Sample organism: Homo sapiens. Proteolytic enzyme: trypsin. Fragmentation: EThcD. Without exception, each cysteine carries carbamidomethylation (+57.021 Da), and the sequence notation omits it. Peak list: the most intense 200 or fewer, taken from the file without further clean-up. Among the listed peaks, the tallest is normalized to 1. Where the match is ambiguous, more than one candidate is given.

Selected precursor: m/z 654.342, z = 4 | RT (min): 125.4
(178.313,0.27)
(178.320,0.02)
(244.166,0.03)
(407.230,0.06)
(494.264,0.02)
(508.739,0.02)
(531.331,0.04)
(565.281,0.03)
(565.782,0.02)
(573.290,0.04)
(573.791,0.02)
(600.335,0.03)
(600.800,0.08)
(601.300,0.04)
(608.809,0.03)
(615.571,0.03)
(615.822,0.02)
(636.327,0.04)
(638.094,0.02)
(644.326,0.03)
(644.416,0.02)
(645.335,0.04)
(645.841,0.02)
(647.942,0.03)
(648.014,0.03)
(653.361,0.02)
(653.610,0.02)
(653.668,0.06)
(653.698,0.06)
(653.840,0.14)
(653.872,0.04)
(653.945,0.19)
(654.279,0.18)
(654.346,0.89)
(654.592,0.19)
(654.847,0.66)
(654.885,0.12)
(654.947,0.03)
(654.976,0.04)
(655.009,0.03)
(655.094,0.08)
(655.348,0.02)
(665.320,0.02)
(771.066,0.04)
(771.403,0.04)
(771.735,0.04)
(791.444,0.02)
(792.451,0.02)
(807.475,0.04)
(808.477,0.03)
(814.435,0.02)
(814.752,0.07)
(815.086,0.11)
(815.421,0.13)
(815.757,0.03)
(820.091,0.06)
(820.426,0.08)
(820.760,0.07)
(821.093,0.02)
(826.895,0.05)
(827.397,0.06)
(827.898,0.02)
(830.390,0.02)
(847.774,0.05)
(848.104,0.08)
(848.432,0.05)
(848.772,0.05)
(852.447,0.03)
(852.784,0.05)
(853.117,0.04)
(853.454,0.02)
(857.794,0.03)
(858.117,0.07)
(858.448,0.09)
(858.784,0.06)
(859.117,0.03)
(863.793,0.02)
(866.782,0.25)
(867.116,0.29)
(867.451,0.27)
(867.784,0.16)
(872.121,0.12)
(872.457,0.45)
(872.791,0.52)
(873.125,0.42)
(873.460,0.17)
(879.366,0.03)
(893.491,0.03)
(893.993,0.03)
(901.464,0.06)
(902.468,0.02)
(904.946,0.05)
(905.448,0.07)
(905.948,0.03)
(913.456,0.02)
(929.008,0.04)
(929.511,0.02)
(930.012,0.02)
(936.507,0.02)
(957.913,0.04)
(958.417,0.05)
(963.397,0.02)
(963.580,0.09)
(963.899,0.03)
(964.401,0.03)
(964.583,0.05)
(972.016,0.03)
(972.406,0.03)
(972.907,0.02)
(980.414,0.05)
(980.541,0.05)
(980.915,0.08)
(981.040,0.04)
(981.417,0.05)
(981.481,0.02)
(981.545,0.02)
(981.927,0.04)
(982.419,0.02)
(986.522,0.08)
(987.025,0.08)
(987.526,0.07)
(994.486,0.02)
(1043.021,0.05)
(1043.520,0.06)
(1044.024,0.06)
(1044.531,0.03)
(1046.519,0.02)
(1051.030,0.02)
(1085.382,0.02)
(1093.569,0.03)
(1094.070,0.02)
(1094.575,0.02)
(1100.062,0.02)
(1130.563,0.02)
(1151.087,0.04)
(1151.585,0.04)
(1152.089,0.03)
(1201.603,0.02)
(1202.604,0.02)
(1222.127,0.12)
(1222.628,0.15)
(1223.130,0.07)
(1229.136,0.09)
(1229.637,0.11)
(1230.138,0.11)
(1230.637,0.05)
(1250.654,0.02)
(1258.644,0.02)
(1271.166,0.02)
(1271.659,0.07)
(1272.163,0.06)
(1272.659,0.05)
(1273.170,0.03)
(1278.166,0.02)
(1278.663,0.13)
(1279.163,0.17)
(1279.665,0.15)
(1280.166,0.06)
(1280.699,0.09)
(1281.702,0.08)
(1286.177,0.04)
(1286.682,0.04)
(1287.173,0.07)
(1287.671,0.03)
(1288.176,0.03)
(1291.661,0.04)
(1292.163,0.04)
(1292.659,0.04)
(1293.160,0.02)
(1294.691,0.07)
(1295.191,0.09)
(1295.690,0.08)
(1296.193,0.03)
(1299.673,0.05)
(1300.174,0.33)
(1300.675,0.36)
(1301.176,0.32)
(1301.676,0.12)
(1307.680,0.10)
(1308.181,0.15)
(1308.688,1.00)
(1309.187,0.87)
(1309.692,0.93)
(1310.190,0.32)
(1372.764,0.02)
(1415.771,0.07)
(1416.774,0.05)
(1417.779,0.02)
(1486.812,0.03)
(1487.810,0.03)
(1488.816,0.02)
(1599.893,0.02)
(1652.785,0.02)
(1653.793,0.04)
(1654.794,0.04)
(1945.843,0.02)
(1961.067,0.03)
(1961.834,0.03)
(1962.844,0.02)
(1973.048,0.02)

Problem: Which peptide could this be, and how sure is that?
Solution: GVFPLLYREPPEAIWADDVDRR
Probability: 0.99

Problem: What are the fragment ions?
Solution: 508.739 -> z8 2+ | 531.331 -> c5 | 565.281 -> z9 2+ | 565.782 -> z9 2+ iso1 | 573.290 -> y9 2+ | 573.791 -> y9 2+ iso1 | 600.800 -> z10 2+ | 601.300 -> z10 2+ iso1 | 608.809 -> y10 2+ | 644.326 -> z5 | 644.416 -> c6 | 645.335 -> z5+H | 654.346 -> prec 4+ | 654.592 -> prec 4+ iso1 | 665.320 -> z11 2+ | 771.066 -> y19 3+ | 771.403 -> y19 3+ iso1 | 771.735 -> y19 3+ iso2 | 807.475 -> c7 | 808.477 -> c7 iso1 | 814.752 -> z20 3+ | 815.086 -> z20 3+ iso1 | 815.421 -> z20 3+ iso2 | 815.757 -> z20 3+ iso3 | 820.091 -> y20 3+ | 820.426 -> y20 3+ iso1 | 820.760 -> y20 3+ iso2 | 821.093 -> y20 3+ iso3 | 826.895 -> z14 2+ | 827.397 -> z14 2+ iso1 | 827.898 -> z14 2+ iso2 | 830.390 -> z7 | 847.774 -> z21 3+ | 848.104 -> z21 3+ iso1 | 848.432 -> z21 3+ iso2 | 848.772 -> z21 3+ iso3 | 872.121 -> prec 3+ | 893.491 -> c15 2+ | 893.993 -> c15 2+ iso1 | 904.946 -> z15 2+ | 905.448 -> z15 2+ iso1 | 905.948 -> z15 2+ iso2 | 929.008 -> c16 2+ | 929.511 -> c16 2+ iso1 | 930.012 -> c16 2+ iso2 | 963.580 -> c8 | 964.583 -> c8 iso1 | 986.522 -> c17 2+ | 987.025 -> c17 2+ iso1 | 987.526 -> c17 2+ iso2 | 994.486 -> y16 2+ | 1043.021 -> z17 2+ | 1043.520 -> z17 2+ iso1 | 1044.024 -> z17 2+ iso2 | 1044.531 -> z17 2+ iso3 | 1051.030 -> y17 2+ | 1093.569 -> c19 2+ | 1094.070 -> c19 2+ iso1 | 1094.575 -> c19 2+ iso2 | 1130.563 -> z9+H | 1151.087 -> c20 2+ | 1151.585 -> c20 2+ iso1 | 1152.089 -> c20 2+ iso2 | 1201.603 -> z10+H | 1202.604 -> z10+H iso1 | 1229.136 -> c21 2+ | 1229.637 -> c21 2+ iso1 | 1230.138 -> c21 2+ iso2 | 1230.637 -> c21 2+ iso3 | 1271.166 -> z21 2+ | 1307.680 -> prec 2+ | 1308.181 -> prec 2+ iso1 | 1415.771 -> c12 | 1416.774 -> c12 iso1 | 1417.779 -> c12 iso2 | 1486.812 -> c13 | 1487.810 -> c13 iso1 | 1488.816 -> c13 iso2 | 1599.893 -> c14 | 1652.785 -> z14 | 1653.793 -> z14+H | 1654.794 -> z14+H iso1

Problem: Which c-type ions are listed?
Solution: c5, c6, c7, c8, c12, c13, c14, c15, c16, c17, c19, c20 and c21.